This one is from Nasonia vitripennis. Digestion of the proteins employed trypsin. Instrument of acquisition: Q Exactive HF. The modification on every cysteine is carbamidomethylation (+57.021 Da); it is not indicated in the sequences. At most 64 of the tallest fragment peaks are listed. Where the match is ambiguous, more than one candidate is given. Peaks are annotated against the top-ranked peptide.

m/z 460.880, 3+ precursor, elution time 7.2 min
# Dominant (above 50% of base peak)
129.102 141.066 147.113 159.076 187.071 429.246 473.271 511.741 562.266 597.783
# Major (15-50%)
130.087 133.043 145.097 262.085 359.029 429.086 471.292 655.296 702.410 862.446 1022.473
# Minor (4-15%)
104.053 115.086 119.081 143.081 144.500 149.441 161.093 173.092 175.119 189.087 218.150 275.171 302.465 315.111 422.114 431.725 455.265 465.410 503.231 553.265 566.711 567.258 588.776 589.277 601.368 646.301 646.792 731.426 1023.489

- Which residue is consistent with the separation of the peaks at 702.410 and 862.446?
  Between the peaks lies a gap of 160.036, matching cysteine (C) with carbamidomethylation, for which the residue mass is 160.031.

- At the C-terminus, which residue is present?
  Lysine (K).

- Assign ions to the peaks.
  147.113 = y1; 218.150 = y2; 275.171 = y3; 473.271 = y5; 601.368 = y6; 702.410 = y7; 862.446 = y8; 431.725 = y8++; 1022.473 = y9; 511.741 = y9++; 562.266 = y10++; 597.783 = y11++; 655.296 = y12++; 187.071 = b2; 129.102 = y1-H2O; 130.087 = y1-NH3; 455.265 = y5-H2O; 503.231 = y9-NH3++; 553.265 = y10-H2O++; 588.776 = y11-H2O++; 159.076 = a2; 145.097 = internal AT-CO; 173.092 = internal AT; 262.085 = internal TC; 422.114 = internal TCC; 133.043 = imm(C(cam)); 589.277 = y11-H2O++ M+1

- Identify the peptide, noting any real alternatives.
  - ADATCCTKPTGAK (confidence 99%)

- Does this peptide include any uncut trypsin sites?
  No site was missed.

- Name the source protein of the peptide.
  Disintegrin domain-containing protein (100121860, A0A7M7G6Z2), residues 41 to 53.